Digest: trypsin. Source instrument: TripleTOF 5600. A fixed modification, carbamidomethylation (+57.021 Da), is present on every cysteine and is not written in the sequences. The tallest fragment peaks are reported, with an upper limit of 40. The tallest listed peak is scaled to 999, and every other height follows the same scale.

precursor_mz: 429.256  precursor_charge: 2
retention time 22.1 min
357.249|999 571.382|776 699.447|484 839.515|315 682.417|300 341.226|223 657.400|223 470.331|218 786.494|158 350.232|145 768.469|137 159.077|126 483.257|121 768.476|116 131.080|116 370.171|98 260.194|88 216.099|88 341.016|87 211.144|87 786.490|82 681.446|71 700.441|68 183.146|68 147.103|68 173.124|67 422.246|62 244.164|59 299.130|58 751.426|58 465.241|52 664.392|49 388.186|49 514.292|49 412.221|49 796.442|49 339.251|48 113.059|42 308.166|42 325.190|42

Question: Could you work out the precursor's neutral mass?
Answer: 856.497 Da, i.e. (m/z − 1.00728) × 2.

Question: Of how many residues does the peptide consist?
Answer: Residue count: 8.

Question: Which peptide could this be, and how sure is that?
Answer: ASQTIPLK (prob. 0.99)

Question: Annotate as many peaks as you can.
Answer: {"131.080": "a2", "159.077": "b2", "211.144": "internal IP", "216.099": "internal SQ", "260.194": "y2", "357.249": "y3", "370.171": "b4-H2O", "388.186": "b4", "470.331": "y4", "483.257": "b5-H2O", "571.382": "y5", "682.417": "y6-NH3", "699.447": "y6", "768.469": "y7-H2O"}

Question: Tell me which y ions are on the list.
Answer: y2, y3, y4, y5 and y6.

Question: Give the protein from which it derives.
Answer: Organic anion transporter 3 (Slc22a8, O88909), residues 526 to 533.

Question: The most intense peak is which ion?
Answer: Identity of m/z 357.249: y3 - the last 3 residues (PLK), charge 1+.